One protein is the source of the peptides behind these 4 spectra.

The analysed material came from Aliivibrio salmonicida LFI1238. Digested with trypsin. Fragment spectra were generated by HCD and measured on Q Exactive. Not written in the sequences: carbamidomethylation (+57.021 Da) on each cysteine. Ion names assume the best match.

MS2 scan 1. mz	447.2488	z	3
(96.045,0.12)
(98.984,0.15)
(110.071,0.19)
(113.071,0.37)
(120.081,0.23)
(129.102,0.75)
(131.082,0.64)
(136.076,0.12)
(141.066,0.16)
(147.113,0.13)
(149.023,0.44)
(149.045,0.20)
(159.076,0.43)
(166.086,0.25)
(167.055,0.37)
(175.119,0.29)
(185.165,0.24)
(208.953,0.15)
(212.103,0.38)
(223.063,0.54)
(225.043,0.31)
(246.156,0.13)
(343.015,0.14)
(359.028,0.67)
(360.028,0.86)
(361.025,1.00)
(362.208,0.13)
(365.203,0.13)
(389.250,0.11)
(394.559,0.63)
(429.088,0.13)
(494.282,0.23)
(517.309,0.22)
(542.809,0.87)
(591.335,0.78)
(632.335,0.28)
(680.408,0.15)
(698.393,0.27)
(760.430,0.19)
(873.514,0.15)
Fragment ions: y9^2 at 542.809, y10^2 at 591.335, a2 at 131.082, y10^3 at 394.559, b2 at 159.076, y1 at 175.119, y5 at 632.335, y8^2 at 494.282, y4 at 517.309, y6 at 760.430, b2-H2O at 141.066, y7 at 873.514, y9^3 at 362.208, y3 at 389.250
Rank 1: GTPPNLKDQLTR
ID confidence: 99%

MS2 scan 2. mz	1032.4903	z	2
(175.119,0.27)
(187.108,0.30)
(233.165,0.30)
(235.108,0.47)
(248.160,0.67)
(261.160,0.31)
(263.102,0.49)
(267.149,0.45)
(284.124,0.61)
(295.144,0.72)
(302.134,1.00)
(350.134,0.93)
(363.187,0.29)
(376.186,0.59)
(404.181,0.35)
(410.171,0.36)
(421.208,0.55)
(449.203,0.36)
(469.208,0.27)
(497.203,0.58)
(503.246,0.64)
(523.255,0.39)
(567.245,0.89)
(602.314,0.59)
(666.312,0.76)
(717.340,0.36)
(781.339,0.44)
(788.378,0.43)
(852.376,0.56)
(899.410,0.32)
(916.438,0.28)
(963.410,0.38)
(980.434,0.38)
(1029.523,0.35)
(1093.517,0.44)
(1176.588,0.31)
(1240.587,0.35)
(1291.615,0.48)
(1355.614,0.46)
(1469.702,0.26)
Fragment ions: b3 at 302.134, int(SDF) at 350.134, y5 at 567.245, y6 at 666.312, int(FF) at 295.144, y2 at 248.160, y5-CH4SO at 503.246, b3-H2O at 284.124, y6-CH4SO at 602.314, int(FLD) at 376.186, int(SDFF) at 497.203, y8 at 852.376, a4 at 421.208, int(DF) at 263.102, y12-CH4SO at 1291.615, int(DF-CO) at 235.108, y12 at 1355.614, int(FF-CO) at 267.149, y10 at 1093.517, y7 at 781.339, y8-CH4SO at 788.378, int(DFFL) at 523.255, y9-NH3 at 963.410, y9 at 980.434, b4 at 449.203, y7-CH4SO at 717.340, int(DFF) at 410.171, y11 at 1240.587, y10-CH4SO at 1029.523, int(FL) at 261.160, y11-CH4SO at 1176.588, int(FL-CO) at 233.165, b2 at 187.108, y3 at 363.187, y9-CH4SO at 916.438
Rank 1: VSDFFLDFLQADVGM[Oxidation]DTK
ID confidence: 99%

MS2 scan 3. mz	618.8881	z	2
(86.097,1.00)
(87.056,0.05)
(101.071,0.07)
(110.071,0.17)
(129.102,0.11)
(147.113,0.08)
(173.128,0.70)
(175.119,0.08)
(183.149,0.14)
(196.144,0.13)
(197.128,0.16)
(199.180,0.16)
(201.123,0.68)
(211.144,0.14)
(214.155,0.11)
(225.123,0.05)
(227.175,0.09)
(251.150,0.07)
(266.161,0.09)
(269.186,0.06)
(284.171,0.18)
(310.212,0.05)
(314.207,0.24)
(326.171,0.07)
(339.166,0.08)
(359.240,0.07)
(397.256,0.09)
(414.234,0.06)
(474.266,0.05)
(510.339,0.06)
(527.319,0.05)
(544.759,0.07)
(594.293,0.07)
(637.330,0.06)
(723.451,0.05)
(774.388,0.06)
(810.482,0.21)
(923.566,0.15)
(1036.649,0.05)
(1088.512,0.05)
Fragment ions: imm. L/I at 86.097, a2 at 173.128, b2 at 201.123, b3 at 314.207, y7 at 810.482, y2 at 284.171, imm. H at 110.071, int(LI-CO) at 199.180, y8 at 923.566, y1-H2O at 129.102, int(LI) at 227.175, y2-H2O at 266.161, y3 at 397.256, y1 at 147.113, int(LH) at 251.150, int(LSNV) at 414.234, y4 at 510.339, imm. N at 87.056, y9 at 1036.649, y6 at 723.451
Rank 1: SLILSNVILHK
ID confidence: 99%
Probably co-isolated: QLDPLVVGQEHYDIAR, 3+, precursor 618.32. Ions: y1 at 175.119, y3 at 359.240, y4 at 474.266, y5 at 637.330, y6 at 774.388, y9 at 1088.512

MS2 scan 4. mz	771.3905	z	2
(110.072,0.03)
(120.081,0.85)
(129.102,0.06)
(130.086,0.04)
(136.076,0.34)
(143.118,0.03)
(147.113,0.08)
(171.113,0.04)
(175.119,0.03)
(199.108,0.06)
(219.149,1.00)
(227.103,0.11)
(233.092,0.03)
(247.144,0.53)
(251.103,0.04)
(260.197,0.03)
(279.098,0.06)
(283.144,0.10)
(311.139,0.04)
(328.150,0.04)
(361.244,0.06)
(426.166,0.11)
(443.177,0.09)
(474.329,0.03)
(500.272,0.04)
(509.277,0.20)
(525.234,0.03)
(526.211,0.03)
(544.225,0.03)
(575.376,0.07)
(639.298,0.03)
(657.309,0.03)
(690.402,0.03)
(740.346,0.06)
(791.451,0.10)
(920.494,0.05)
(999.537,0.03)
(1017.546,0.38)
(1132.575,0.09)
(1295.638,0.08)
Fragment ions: a2 at 219.149, imm. F at 120.081, b2 at 247.144, y9 at 1017.546, imm. Y at 136.076, y9^2 at 509.277, int(FYD) at 426.166, int(PE) at 227.103, int(FY-CO) at 283.144, y7 at 791.451, int(DPET) at 443.177, y10 at 1132.575, y11 at 1295.638, y1 at 147.113, y5 at 575.376, y3 at 361.244, int(PE-CO) at 199.108, y1-H2O at 129.102, int(YD) at 279.098, y8 at 920.494, int(PET) at 328.150, int(FY) at 311.139, int(YD-CO) at 251.103, y1-NH3 at 130.086, y9-H2O^2 at 500.272, y6 at 690.402, y4 at 474.329, y2 at 260.197, int(PETDTL) at 657.309, b4 at 525.234, int(PETDT) at 544.225, y9-H2O at 999.537
Rank 1: VFYDPETDTLTIK
ID confidence: 99%

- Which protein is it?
  Nucleoid-associated protein VSAL_I1059 (VSAL_I1059, B6EIV0).

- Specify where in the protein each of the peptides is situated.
  SLILSNVILHK (2-12), VSDFFLDFLQADVGMDTK (179-196), VFYDPETDTLTIK (307-319), GTPPNLKDQLTR (320-331).

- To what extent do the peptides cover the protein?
  The protein has 338 residues and they cover 54 of them (16%).